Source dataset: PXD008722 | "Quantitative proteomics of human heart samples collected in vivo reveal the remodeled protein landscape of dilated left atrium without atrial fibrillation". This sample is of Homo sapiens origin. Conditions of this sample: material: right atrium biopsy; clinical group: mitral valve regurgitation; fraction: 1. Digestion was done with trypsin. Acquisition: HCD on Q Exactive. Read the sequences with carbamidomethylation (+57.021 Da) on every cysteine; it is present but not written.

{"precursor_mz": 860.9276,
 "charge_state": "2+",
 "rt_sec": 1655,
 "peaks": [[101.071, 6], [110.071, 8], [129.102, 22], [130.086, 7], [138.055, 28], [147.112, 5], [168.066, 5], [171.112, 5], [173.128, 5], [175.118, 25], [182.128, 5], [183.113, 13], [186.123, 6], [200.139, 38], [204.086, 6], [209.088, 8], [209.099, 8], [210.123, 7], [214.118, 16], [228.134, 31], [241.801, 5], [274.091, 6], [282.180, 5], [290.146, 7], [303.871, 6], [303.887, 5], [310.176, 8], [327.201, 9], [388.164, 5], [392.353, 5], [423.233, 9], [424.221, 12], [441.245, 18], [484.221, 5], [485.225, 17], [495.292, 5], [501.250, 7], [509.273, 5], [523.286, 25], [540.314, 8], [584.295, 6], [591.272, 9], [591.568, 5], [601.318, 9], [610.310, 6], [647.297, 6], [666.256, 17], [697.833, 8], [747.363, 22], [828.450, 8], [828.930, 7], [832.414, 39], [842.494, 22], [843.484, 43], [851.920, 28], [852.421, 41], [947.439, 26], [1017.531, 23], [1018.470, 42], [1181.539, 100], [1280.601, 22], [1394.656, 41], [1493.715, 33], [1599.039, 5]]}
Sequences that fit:
* QVVNVYADGKEVEDR [99%]
Modified residues: none
Elemental formula: C73H117N21O27
What each peak is: y1 +R at 175.118 | y2 +D at 290.146 | y5 +EVE at 647.297 | y7 +GK at 832.414 | y8 +D at 947.439 | y9 +A at 1018.470 | y10 +Y at 1181.539 | y10++ at 591.272 | y11 +V at 1280.601 | y12 +N at 1394.656 | y12++ at 697.833 | y13 +V at 1493.715 | y13++ at 747.363 | b2 +QV at 228.134 | b3 +V at 327.201 | b4 +N at 441.245 | b5 +V at 540.314 | b2-H2O at 210.123 | b3-NH3 at 310.176 | b4-H2O at 423.233 | b4-NH3 at 424.221 | b5-NH3 at 523.286 | a1 at 101.071 | a2 at 200.139 | prec-H2O++ at 851.920 | internal GK at 186.123 | internal VN at 214.118 | prec-H2O++ iso1 at 852.421